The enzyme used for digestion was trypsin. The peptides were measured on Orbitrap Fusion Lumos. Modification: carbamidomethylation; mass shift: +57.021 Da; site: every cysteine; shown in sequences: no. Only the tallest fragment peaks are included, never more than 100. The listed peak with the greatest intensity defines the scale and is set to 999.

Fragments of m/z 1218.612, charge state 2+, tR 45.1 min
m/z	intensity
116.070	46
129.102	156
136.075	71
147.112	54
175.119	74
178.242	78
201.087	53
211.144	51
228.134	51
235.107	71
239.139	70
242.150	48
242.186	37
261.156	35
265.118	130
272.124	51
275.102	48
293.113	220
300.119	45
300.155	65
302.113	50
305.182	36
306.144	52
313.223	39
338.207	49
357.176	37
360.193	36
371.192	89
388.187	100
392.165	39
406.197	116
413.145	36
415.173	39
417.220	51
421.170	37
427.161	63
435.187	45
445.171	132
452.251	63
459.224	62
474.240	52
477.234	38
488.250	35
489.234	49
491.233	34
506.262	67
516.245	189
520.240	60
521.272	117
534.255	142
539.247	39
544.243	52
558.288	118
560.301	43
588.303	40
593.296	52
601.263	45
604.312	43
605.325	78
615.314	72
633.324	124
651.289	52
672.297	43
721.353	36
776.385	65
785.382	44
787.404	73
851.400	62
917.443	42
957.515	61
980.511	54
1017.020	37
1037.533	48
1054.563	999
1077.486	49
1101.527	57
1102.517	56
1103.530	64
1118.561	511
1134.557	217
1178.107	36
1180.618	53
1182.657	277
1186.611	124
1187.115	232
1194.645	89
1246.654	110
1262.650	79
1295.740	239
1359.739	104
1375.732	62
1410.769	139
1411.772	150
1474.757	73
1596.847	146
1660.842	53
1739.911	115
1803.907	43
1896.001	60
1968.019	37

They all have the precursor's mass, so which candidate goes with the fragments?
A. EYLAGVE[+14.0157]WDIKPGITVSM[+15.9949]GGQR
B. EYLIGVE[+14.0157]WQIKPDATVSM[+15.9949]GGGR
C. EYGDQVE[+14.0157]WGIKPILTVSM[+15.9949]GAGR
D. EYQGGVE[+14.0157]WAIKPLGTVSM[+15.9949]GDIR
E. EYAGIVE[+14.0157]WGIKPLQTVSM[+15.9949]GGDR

A. Count the b and y ions that match: 17 for A, 4 for B, 3 for C, 3 for D and 10 for E.

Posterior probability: 0.90
Assignments:
immonium Y: 136.075
y1+: 175.119
internal AGV: 228.134
internal LAG: 242.150
a2+: 265.118
b2-H2O+: 275.102
b2+: 293.113
internal GVE[+14.0157]: 300.155
internal AGVE[+14.0157]: 371.192
b3-H2O+: 388.187
b3+: 406.197
y4+: 417.220
internal E[+14.0157]WD-H2O: 427.161
internal TVSM[+15.9949]: 435.187
internal E[+14.0157]WD: 445.171
b4-H2O+: 459.224
b4+: 477.234
a5+: 506.262
b5-H2O+: 516.245
b5+: 534.255
internal VE[+14.0157]WD: 544.243
a6+: 605.325
b6-H2O+: 615.314
b6+: 633.324
y6+: 651.289
b7+: 776.385
y8-CH4SO+: 787.404
y8+: 851.400
y10-CH4SO+: 957.515
y11-CH4SO+: 1054.563
b9+: 1077.486
y11-NH3+: 1101.527
y11+: 1118.561
y12-CH4SO+: 1182.657
p-CH4SO++: 1186.611
p-CH4SO++ isotope: 1187.115
y12+: 1246.654
y13-CH4SO+: 1295.740
y13+: 1359.739
y14-CH4SO+: 1410.769
y14-CH4SO+ isotope: 1411.772
y14+: 1474.757
y15-CH4SO+: 1596.847
y15+: 1660.842
y16-CH4SO+: 1739.911
y16+: 1803.907
y18-CH4SO+: 1896.001